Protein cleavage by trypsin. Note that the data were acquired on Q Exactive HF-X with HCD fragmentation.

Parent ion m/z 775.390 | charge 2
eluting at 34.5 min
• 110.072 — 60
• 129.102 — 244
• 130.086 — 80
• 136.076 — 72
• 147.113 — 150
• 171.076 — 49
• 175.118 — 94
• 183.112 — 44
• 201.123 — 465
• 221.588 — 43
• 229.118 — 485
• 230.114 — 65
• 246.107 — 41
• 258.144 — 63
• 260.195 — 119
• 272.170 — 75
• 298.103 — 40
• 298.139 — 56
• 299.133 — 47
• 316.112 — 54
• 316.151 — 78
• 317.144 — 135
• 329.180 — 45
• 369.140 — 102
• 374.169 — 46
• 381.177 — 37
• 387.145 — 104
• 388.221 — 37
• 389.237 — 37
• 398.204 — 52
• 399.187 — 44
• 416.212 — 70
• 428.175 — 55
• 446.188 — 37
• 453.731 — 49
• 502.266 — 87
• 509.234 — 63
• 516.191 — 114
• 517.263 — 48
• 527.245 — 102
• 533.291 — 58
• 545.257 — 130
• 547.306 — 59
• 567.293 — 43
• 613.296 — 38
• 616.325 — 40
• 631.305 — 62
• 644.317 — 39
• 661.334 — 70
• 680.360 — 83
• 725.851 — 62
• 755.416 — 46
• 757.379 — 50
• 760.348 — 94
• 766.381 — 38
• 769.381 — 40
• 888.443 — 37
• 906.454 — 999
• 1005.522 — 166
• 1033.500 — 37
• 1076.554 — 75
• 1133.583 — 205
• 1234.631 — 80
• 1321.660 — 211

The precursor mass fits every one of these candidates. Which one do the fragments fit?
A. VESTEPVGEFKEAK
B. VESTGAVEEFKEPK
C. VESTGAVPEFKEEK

C.

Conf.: secure, 99%
Peak annotations: 129.102 is y1-H2O, 130.086 is y1-NH3, 147.113 is y1, 201.123 is a2, 229.118 is b2, 230.114 is TGA internal, 246.107 is STG internal, 258.144 is y2-H2O, 298.139 is b3-H2O, 316.151 is b3, 317.144 is STGA internal, 329.180 is TGAV internal, 374.169 is PEF internal, 399.187 is b4-H2O, 453.731 is y7 2+, 502.266 is PEFK internal, 517.263 is a6, 527.245 is b6-H2O, 533.291 is y4, 545.257 is b6, 567.293 is y10 2+, 616.325 is a7, 631.305 is PEFKE internal, 644.317 is b7, 661.334 is y12 2+, 680.360 is y5, 725.851 is y13 2+, 760.348 is PEFKEE internal, 766.381 is p-H2O 2+, 888.443 is y7-H2O, 906.454 is y7, 1005.522 is y8, 1076.554 is y9, 1133.583 is y10, 1234.631 is y11, 1321.660 is y12